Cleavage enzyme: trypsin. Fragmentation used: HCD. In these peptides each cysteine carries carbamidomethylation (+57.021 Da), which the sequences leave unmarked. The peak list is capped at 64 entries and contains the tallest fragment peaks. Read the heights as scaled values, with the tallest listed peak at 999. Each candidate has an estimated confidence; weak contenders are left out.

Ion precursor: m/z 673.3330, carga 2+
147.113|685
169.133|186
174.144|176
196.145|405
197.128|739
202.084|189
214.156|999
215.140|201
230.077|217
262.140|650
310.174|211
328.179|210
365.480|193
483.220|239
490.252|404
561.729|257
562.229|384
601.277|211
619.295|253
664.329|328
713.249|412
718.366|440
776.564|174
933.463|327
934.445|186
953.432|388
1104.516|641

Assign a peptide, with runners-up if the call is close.
QIGNSQVEDIDK
Posterior probability: 0.99
Could also be: none

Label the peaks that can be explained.
  147.113 y1
  202.084 int(NS)
  214.156 a2
  262.140 y2
  483.220 b5-NH3
  490.252 y4
  619.295 y5
  664.329 p-H2O²⁺
  718.366 y6
  933.463 y8
  953.432 b9-H2O
  1104.516 y10

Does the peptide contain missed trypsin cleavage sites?
There are none.